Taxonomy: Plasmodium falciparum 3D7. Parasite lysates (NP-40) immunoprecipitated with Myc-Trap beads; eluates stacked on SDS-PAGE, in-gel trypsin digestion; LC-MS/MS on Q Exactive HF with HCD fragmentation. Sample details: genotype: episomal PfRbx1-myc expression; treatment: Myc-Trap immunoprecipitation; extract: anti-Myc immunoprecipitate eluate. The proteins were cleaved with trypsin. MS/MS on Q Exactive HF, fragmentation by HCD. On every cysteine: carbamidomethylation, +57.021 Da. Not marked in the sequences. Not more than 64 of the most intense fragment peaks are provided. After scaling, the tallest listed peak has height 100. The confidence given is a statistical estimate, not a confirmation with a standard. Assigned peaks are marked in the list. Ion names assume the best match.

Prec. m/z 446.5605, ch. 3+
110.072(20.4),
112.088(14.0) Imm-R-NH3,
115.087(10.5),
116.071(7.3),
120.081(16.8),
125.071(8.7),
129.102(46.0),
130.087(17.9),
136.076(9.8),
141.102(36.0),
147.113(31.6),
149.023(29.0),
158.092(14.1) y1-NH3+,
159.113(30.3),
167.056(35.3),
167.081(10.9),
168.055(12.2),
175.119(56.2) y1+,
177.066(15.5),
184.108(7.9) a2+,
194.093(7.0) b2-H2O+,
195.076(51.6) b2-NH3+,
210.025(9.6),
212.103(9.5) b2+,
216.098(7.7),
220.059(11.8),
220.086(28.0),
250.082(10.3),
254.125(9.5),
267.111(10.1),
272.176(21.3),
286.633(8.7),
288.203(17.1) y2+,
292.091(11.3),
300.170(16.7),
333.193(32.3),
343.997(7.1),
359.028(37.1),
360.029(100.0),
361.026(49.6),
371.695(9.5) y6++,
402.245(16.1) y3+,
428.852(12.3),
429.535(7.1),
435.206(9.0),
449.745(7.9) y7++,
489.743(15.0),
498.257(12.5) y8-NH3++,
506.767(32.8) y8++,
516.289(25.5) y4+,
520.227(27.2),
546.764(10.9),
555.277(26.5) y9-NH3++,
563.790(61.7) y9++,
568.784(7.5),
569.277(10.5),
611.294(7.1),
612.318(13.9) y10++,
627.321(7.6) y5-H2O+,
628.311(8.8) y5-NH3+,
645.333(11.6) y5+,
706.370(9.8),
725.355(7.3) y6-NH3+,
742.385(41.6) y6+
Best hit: NPNNRPENNIR
How sure: 0.99
Mods: none | Chemical formula: C53H88N22O19 | Calculated monoisotopic mass: 1336.6596 Da | Precursor error: +0.0 ppm | Intensity explained: 36% | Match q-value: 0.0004 | Protein match: DNA helicase (PF3D7_1211700, Q8I5T4) | Precursor neutral mass: 1336.660 Da